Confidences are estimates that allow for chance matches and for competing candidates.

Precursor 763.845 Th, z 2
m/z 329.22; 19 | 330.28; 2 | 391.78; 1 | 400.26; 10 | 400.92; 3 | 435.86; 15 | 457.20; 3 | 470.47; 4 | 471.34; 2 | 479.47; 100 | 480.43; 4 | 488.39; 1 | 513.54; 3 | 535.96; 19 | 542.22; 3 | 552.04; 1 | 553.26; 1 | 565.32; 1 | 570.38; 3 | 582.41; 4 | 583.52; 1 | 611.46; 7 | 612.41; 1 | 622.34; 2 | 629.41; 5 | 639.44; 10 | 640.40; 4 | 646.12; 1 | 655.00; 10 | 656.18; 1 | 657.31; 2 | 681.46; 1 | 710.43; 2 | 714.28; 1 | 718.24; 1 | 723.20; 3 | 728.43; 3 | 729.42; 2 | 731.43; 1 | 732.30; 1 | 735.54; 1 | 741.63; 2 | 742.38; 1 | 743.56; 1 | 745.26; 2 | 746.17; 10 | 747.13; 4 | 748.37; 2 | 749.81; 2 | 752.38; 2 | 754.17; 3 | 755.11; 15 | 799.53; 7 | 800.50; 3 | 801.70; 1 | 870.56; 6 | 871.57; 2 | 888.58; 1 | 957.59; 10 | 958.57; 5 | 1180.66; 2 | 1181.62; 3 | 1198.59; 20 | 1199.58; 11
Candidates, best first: {"AFSC(+47.98)ISAC(+57.02)GPRPGR": "90%"}
Theoretical neutral mass: 1525.6766 Da
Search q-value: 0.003
Observed mass: 1525.675 Da
Residues whose order the peaks leave open: A1-F2, P10-R11, P12-R14
Annotation:
* 329.22 = y3
* 582.41 = y5
* 639.44 = y6
* 799.53 = y7
* 400.26 = y7^2
* 870.56 = y8
* 435.86 = y8^2
* 957.59 = y9
* 479.47 = y9^2
* 535.96 = y10^2
* 611.46 = y11^2
* 655.00 = y12^2
* 457.20 = b4
* 570.38 = b5
* 657.31 = b6
* 728.43 = b7
* 1198.59 = b11
* 1181.62 = b11-17
* 629.41 = a6
* 755.11 = precursor-18^2
* 583.52 = y5 isotope
* 640.40 = y6 isotope
* 729.42 = b7 isotope
* 800.50 = y7 isotope
* 871.57 = y8 isotope
* 958.57 = y9 isotope
* 1199.58 = b11 isotope

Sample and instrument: The material is from Homo sapiens. Conditions of this sample: strain: HEK293T; material: nuclear extract; extract: Strep-Tactin pull-down. Enzyme used for proteolysis: trypsin. Note that the data were acquired on Orbitrap Fusion Lumos with CID fragmentation. Expect fragment mass errors of up to 0.5 m/z.